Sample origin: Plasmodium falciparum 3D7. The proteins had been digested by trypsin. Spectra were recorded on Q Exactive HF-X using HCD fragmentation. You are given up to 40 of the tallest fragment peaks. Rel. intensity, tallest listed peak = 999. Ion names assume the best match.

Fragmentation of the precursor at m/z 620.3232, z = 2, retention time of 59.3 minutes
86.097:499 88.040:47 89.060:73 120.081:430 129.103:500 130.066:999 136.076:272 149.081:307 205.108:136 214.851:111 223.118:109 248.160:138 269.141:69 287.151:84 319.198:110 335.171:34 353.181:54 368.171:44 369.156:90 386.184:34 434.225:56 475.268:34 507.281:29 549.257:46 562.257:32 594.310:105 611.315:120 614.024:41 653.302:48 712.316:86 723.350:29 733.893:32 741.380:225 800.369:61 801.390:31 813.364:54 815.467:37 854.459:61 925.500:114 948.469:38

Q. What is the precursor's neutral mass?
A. That works out to 1238.632 Da: (m/z − 1.00728) × 2.

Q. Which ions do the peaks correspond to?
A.
ion	m/z
immonium L/I	86.10
immonium F	120.08
y(1)-H2O	129.10
y(2)	248.16
a(2)	287.15
y(3)	319.20
b(3)-H2O	368.17
b(3)-NH3	369.16
b(3)	386.18
y(5)	507.28
y(6)	594.31
prec-H2O^2	611.32
y(7)	741.38
y(8)	854.46
y(9)	925.50

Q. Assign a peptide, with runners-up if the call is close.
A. QWAIFSTSATK
Conf.: very strong, 99%
Not ruled out: nothing close

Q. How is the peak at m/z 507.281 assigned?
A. The peak at m/z 507.281 comes from y(5), that is, the last 5 residues (TSATK), charge 1+.

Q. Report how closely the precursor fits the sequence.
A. The expected m/z is 620.3220, making the error +1.9 ppm.

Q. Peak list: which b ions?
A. b3.

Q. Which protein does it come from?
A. ADP-ribosylation factor-like protein 1 (PF3D7_1034700, Q8IJ63), residues 152 to 162.